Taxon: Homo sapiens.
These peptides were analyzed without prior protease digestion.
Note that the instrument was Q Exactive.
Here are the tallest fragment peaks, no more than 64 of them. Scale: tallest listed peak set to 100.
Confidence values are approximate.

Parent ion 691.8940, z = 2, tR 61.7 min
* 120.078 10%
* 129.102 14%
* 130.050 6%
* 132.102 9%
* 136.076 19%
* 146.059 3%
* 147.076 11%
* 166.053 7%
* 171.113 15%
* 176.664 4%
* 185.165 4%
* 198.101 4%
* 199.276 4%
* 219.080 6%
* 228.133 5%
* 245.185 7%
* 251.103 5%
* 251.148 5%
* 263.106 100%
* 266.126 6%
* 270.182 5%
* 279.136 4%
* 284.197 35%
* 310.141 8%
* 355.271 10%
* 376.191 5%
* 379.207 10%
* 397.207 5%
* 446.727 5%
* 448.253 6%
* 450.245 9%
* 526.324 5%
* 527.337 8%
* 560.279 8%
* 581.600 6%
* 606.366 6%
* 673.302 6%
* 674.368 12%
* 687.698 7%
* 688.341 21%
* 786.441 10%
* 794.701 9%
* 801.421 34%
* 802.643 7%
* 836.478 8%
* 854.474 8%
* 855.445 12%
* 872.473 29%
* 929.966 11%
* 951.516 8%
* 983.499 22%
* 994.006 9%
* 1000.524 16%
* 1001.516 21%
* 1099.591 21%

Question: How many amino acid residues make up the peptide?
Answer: Peptide length = 13 residues.

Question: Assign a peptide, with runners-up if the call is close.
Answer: IGLVQALGAHLYQ (secure, 99%)

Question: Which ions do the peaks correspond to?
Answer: 130.050: y1-NH3, 136.076: immonium Y, 147.076: y1, 171.113: b2, 266.126: internal-GAH, 270.182: internal-GLV, 284.197: b3, 310.141: y2, 379.207: internal-LGAH, 560.279: y4, 688.341: y6, 801.421: y7, 855.445: y8-NH3, 872.473: y8, 983.499: y9-NH3, 1000.524: y9, 1099.591: y10

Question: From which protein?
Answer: C-1-tetrahydrofolate synthase, cytoplasmic (MTHFD1, P11586), residues 391 to 403.

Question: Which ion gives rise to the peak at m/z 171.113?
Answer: m/z 171.113 is due to b2, that is, the first 2 residues (IG), charge 1+.

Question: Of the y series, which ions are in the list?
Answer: y1, y2, y4, y6, y7, y8, y9 and y10.